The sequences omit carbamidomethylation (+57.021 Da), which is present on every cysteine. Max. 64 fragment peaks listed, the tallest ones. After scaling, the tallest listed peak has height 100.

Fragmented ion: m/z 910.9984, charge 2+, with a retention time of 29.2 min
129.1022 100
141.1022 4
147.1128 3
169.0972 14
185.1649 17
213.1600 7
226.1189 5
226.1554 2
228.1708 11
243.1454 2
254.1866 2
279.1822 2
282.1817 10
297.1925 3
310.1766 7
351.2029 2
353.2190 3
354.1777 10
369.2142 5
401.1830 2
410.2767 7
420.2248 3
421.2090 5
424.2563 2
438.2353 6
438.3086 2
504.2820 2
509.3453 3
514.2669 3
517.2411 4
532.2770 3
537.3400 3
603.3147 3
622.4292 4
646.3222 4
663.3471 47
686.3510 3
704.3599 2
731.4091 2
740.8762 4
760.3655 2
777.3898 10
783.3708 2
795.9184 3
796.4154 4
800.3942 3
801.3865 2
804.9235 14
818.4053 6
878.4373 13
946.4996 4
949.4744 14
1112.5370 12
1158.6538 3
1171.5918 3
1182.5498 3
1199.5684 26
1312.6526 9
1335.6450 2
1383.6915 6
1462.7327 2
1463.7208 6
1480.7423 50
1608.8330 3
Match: IVKPAISYATNPQQYK
Estimated confidence: high, 99%
Next best: n/a
Modified residues: none; Chemical formula: C84H133N21O24; Calculated mass: 1819.9832 Da; Mass error: -0.5 ppm; Matched intensity: 90%; Backbone bonds with an ion: 13 of 15; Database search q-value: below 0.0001; Order not fixed by the main ion series: I1-V2, P12-Q13
Labelled peaks: 129.1022 [y1-H2O] | 141.1022 [internal-PA-CO] | 147.1128 [y1] | 169.0972 [internal-PA] | 185.1649 [a2] | 213.1600 [b2] | 226.1189 [internal-PQ] | 226.1554 [internal-KP] | 228.1708 [internal-VK] | 282.1817 [internal-PAI] | 297.1925 [internal-KPA] | 310.1766 [y2] | 354.1777 [internal-PQQ] | 369.2142 [internal-PAIS] | 410.2767 [internal-KPAI] | 420.2248 [y3-H2O] | 421.2090 [y3-NH3] | 438.2353 [y3] | 438.3086 [b4] | 509.3453 [b5] | 517.2411 [internal-PQQY] | 532.2770 [internal-PAISY] | 603.3147 [internal-PAISYA] | 622.4292 [b6] | 646.3222 [y5-NH3] | 663.3471 [y5] | 740.8762 [y13++] | 760.3655 [y6-NH3] | 777.3898 [y6] | 795.9184 [y14-H2O++] | 796.4154 [y14-NH3++] | 804.9235 [y14++] | 878.4373 [y7] | 949.4744 [y8] | 1112.5370 [y9] | 1158.6538 [b11] | 1182.5498 [y10-NH3] | 1199.5684 [y10] | 1312.6526 [y11] | 1383.6915 [y12] | 1462.7327 [y13-H2O] | 1463.7208 [y13-NH3] | 1480.7423 [y13] | 1608.8330 [y14]

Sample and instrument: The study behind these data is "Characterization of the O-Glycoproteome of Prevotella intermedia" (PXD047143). The sample comes from Prevotella intermedia ATCC 25611 = DSM 20706. Conditions of this sample: strain: ATCC 25611. The sample was digested using trypsin. Acquired on Orbitrap Fusion Lumos.